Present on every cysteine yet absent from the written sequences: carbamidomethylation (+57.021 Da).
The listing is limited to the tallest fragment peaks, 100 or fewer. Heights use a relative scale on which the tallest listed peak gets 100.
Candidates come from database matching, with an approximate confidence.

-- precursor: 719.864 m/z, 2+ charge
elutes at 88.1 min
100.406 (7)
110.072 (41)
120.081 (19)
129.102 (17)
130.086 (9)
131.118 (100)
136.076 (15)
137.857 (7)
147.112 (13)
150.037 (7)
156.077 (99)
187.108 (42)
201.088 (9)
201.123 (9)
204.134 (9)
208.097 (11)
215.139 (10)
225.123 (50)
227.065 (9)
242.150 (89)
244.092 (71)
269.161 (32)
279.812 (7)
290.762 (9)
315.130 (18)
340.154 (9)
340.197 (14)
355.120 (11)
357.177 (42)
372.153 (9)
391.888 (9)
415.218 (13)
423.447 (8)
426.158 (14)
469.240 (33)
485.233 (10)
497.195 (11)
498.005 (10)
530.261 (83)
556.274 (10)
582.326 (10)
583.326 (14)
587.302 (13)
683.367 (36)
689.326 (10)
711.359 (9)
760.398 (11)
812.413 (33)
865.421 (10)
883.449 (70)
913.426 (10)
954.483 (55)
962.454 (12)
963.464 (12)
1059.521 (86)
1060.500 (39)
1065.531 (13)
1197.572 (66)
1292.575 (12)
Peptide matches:
#1 LQDQAAETIEALH (99%)
PTMs: none | Theoretical neutral mass: 1437.7100 Da | Precursor neutral mass: 1437.713 Da | Stretches of unproven order: L1-Q2
Peaks accounted for: 156.077 (y1) | 269.161 (y2) | 340.197 (y3) | 469.240 (y4) | 582.326 (y5) | 683.367 (y6) | 812.413 (y7) | 883.449 (y8) | 954.483 (y9) | 1197.572 (y11) | 242.150 (b2) | 357.177 (b3) | 485.233 (b4) | 556.274 (b5) | 1065.531 (y10-NH3) | 225.123 (b2-NH3) | 340.154 (b3-NH3) | 711.359 (p-NH3++) | 201.088 (int AE) | 215.139 (int TI) | 244.092 (int QD) | 315.130 (int DQA) | 372.153 (int QDQ) | 415.218 (int AETI) | 110.072 (Imm-H)

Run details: Species: Homo sapiens. Recorded for this sample: method: Q Exactive, LC-MS/MS. For these spectra the fragmentation method was HCD.